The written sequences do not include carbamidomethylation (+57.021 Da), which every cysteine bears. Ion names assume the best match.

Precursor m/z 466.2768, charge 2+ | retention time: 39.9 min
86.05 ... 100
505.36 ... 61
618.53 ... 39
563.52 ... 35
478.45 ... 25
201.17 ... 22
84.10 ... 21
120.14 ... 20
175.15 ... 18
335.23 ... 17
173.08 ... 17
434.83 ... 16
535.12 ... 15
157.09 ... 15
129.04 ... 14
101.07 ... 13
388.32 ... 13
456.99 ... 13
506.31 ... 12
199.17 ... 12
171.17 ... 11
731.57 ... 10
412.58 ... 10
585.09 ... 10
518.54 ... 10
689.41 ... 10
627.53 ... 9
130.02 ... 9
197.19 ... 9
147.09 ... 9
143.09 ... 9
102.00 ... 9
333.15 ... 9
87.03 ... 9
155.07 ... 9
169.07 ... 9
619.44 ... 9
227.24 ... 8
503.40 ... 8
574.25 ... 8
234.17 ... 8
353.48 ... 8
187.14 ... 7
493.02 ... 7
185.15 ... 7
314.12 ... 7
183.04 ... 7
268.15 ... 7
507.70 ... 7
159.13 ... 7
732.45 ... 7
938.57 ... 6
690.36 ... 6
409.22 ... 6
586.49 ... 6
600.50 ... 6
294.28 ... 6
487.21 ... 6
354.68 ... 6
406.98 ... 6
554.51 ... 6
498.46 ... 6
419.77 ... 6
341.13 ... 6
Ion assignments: 147.09 is y1 +K | 234.17 is y2 +S | 335.23 is y3 +T | 505.36 is y5 +GL | 618.53 is y6 +I | 731.57 is y7 +L | 201.17 is b2 +EA | 314.12 is b3 +L | 600.50 is y6-H2O | 183.04 is b2-H2O | 409.22 is b4-H2O | 173.08 is a2 | 86.05 is imm L/I | 506.31 is y5 iso1 | 619.44 is y6 iso1
Candidate: EALIGLTSK
Confidence: 99%
Competing matches: none found
Modifications: none | Formula: C41H74N10O14 | Source protein: Protein kinase domain-containing protein (TGME49_321650, S8F8L2) | Location: 569-577 | Organism: Toxoplasma gondii

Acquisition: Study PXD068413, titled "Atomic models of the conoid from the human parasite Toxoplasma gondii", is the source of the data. Sample species: Toxoplasma gondii. The protease used was trypsin. Which instrument? Orbitrap Eclipse. MS2 resolution: low (0.5 m/z tolerance).